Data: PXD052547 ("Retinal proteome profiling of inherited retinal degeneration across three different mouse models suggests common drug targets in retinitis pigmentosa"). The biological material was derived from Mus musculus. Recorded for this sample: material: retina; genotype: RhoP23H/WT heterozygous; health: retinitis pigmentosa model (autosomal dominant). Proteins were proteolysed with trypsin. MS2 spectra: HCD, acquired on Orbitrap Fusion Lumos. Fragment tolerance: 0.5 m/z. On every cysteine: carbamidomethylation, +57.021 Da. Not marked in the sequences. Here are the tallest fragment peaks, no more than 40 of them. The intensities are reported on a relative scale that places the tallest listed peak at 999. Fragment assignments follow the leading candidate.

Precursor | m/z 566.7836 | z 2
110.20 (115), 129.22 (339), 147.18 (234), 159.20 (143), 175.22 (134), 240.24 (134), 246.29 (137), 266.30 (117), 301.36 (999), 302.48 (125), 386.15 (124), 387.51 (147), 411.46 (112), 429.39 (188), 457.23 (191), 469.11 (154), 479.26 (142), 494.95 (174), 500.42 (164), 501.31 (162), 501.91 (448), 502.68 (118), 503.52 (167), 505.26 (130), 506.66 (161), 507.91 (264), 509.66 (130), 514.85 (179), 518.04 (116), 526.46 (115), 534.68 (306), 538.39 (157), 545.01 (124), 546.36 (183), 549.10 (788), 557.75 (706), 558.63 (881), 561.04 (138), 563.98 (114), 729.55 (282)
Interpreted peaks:
  301.36 y3
  557.75 parent-H2O²⁺
  129.22 y1-H2O
  729.55 y7
  147.18 y1
  429.39 y4
  500.42 y5
  159.20 b2
  246.29 b3
  505.26 b6
Best match: TGSSATQAQPGK
Estimated probability: 0.99
Molecular formula: C45H77N15O19; Mass error: +0.6 ppm; Share of listed intensity explained: 35%; Cleavages seen: 8 of 11; Source protein: Treacle protein (Tcof1, O08784); Protein positions: 807-818; Organism: Mus musculus; Neutral mass: 1131.553 Da; Order taken from the database: T1-G2, S4-A5, P10-G11